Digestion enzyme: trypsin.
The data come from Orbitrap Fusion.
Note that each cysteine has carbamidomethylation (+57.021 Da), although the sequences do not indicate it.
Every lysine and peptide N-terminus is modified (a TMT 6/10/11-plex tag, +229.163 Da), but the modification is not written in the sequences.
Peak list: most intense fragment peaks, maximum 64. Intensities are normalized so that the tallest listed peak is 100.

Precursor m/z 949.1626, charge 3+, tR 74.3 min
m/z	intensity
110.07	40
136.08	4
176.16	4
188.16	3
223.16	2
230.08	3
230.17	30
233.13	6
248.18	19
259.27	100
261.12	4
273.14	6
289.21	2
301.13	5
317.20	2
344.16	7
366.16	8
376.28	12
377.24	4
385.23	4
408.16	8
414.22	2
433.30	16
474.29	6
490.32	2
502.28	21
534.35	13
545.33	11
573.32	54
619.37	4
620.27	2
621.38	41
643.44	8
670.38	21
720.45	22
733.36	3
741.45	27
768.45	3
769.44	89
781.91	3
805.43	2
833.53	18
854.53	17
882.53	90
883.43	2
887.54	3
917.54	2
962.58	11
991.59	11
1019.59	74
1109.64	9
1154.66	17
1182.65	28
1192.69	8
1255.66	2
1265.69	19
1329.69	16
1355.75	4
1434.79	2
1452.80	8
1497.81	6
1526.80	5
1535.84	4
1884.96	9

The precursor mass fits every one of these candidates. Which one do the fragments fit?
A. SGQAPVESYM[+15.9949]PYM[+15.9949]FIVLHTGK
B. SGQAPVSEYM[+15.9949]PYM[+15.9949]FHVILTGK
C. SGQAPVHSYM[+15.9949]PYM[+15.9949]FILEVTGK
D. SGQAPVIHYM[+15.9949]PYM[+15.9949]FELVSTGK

D, SGQAPVIHYM[+15.9949]PYM[+15.9949]FELVSTGK.

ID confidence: 0.99
Peak identities: 882.53 (b(7)), 769.44 (b(6)), 1019.59 (b(8)), 573.32 (b(4)), 621.38 (y(4)), 110.07 (imm H), 230.17 (cleaved tag), 1182.65 (b(9)), 741.45 (a(6)), 720.45 (y(5)), 670.38 (b(5)), 502.28 (b(3)), 1265.69 (b(10)-CH4SO), 833.53 (y(6)), 854.53 (a(7)), 1154.66 (a(9)), 433.30 (y(2)), 1329.69 (b(10)), 534.35 (y(3)), 376.28 (y(1)), 991.59 (a(8)), 962.58 (y(7)), 545.33 (a(4)), 1109.64 (y(8)), 1192.69 (y(9)-CH4SO), 1452.80 (y(11)-CH4SO), 408.16 (YM[+15.9949]P internal), 233.13 (PY-CO internal), 273.14 (HY-CO internal), 474.29 (a(3)), 301.13 (HY internal), 136.08 (imm Y), 1355.75 (y(10)-CH4SO), 261.12 (PY internal), 317.20 (b(1)), 289.21 (a(1)), 414.22 (IHY internal)